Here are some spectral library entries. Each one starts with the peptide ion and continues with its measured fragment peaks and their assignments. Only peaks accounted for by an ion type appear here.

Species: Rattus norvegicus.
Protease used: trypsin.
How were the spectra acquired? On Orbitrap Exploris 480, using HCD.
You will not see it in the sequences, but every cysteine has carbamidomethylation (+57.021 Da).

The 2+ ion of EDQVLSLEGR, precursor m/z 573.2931
[158.092 0.02] y1-NH3,
[173.129 0.02] LS-CO internal,
[175.119 0.05] y1,
[183.112 0.03] LS-H2O internal,
[201.122 0.02] LS internal,
[213.159 0.02] VL internal,
[227.067 0.07] b2-H2O,
[228.135 0.02] QV internal,
[232.139 0.08] y2,
[244.093 0.10] DQ internal,
[245.077 0.02] b2,
[343.163 0.03] DQV internal,
[345.140 0.02] a3,
[355.124 0.37] b3-H2O,
[361.184 0.08] y3,
[373.135 0.19] b3,
[442.253 0.05] y8-H2O(2+),
[454.196 0.09] b4-H2O,
[472.204 0.05] b4,
[474.268 0.12] y4,
[543.287 0.03] y5-H2O,
[561.298 0.73] y5,
[656.374 0.03] y6-H2O,
[674.382 1.00] y6,
[756.423 0.02] y7-NH3,
[773.451 0.39] y7,
[884.478 0.04] y8-NH3
Est. probability: 0.99